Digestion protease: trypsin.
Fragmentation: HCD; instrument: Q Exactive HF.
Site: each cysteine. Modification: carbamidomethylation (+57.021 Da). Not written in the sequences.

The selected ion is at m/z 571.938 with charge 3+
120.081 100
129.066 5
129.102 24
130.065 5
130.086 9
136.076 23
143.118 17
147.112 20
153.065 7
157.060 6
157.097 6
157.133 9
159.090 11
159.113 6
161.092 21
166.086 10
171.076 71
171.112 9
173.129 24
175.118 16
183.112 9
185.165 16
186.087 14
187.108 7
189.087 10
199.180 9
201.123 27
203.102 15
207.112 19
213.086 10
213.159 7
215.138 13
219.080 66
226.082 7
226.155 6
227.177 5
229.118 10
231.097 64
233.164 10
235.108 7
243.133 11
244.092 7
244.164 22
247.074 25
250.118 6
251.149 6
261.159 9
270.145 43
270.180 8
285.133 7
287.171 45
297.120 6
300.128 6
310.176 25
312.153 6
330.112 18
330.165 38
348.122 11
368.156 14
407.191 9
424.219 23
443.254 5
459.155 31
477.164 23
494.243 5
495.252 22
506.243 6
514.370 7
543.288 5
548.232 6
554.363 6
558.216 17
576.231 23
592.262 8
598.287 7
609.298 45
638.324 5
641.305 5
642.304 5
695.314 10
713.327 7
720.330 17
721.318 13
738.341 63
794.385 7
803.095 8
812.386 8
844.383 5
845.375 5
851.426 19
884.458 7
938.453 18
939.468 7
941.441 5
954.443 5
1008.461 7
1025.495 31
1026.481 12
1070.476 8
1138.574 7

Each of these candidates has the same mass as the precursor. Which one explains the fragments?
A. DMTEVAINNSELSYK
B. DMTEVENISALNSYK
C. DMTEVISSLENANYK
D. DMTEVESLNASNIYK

C, i.e. DMTEVISSLENANYK. Tally of matched b and y ions: 8 for A, 7 for B, 14 for C and 7 for D.

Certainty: 99%
Labelled peaks:
129.102 → y1-H2O
130.086 → y1-NH3
136.076 → imm(Y)
147.112 → y1
219.080 → a2
247.074 → b2
300.128 → int. NAN
310.176 → y2
312.153 → int. TEV-H2O
330.112 → b3-H2O
330.165 → int. TEV
348.122 → b3
407.191 → y3-NH3
424.219 → y3
459.155 → b4-H2O
477.164 → b4
495.252 → y4
558.216 → b5-H2O
576.231 → b5
609.298 → y5
720.330 → y6-H2O
721.318 → y6-NH3
738.341 → y6
845.375 → b8-H2O
851.426 → y7
938.453 → y8
1008.461 → y9-NH3
1025.495 → y9
1138.574 → y10